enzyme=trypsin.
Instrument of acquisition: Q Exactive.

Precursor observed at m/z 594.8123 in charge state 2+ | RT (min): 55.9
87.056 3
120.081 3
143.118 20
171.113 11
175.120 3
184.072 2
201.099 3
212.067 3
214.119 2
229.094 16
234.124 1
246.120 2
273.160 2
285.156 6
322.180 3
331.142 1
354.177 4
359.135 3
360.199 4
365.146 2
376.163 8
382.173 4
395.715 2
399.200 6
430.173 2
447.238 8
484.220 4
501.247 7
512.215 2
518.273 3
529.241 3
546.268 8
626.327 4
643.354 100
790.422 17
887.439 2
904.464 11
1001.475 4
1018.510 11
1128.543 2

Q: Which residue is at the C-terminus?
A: Arginine, i.e. R.

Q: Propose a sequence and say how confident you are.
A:
* AVNNFPVSGQR [high]

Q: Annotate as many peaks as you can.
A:
immonium N: 87.056
immonium F: 120.081
a2: 143.118
b2: 171.113
y1: 175.120
internal NN-CO: 201.099
internal VN: 214.119
internal NN: 229.094
b3: 285.156
y6++: 322.180
y3: 360.199
internal NNF: 376.163
b4-NH3: 382.173
y7++: 395.715
b4: 399.200
y9-NH3++: 501.247
a5: 518.273
b5-NH3: 529.241
b5: 546.268
y6-NH3: 626.327
y6: 643.354
y7: 790.422
y8-NH3: 887.439
y8: 904.464
y9-NH3: 1001.475
y9: 1018.510

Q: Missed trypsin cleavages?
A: No missed cleavages.

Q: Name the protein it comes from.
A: Fumarate hydratase class II 2 (fumC2, Q51404), residues 29 to 39.

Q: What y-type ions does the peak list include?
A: y1, y3, y6, y7, y8 and y9.

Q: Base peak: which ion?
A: The peak at m/z 643.354 is assigned to y6, which represents the last 6 residues (PVSGQR), charge 1+.